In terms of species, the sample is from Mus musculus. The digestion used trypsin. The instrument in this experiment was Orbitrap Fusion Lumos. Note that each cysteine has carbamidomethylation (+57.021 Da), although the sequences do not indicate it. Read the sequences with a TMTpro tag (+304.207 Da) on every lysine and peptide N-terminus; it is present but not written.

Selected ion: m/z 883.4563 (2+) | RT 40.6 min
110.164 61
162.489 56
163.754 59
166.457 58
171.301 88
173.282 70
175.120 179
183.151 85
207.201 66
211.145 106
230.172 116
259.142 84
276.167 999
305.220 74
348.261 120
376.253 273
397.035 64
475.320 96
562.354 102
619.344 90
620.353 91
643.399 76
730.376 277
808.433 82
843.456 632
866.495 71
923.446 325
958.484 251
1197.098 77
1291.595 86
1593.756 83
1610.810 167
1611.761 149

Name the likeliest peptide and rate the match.
AVSMDDIPIEDTR
Conf.: 0.99

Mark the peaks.
y1 175.12, int(IP-CO) 183.15, int(IP) 211.15, y2-NH3 259.14, y2 276.17, a1 348.26, b1 376.25, b2 475.32, b3 562.35, y6 730.38, b5 808.43, y7 843.46, b6 923.45, y8 958.48, y11 1291.60

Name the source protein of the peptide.
CapZ-interacting protein (Rcsd1, Q3UZA1), residues 399 to 411.

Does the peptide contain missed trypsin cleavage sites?
None present.